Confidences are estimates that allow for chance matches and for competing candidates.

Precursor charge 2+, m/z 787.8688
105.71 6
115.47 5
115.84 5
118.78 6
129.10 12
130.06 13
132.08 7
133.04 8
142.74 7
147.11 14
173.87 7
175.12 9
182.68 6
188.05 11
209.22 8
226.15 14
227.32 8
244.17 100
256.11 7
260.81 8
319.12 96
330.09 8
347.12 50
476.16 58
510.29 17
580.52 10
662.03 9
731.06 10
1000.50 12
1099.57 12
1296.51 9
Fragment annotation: 244.17 y2 | 319.12 a2 | 476.16 b3 | 347.12 b2 | 226.15 y2-H2O | 147.11 y1 | 1000.50 y9 | 129.10 y1-H2O | 1099.57 y10 | 133.04 a1
Sequence: C[Carbamidomethyl]WEVQDNGQTIPK
Assignment confidence: probable
Mass error: +2.3 ppm; Share of listed intensity explained: 68%; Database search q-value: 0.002; Order not fixed by the main ion series: C1-W2, Q5-I11

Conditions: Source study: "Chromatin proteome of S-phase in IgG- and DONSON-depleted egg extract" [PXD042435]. Derived from Xenopus laevis. The sample: material: egg extract replicating chromatin; fraction: band 09. The digestion used trypsin. Data were collected on Orbitrap Fusion Lumos.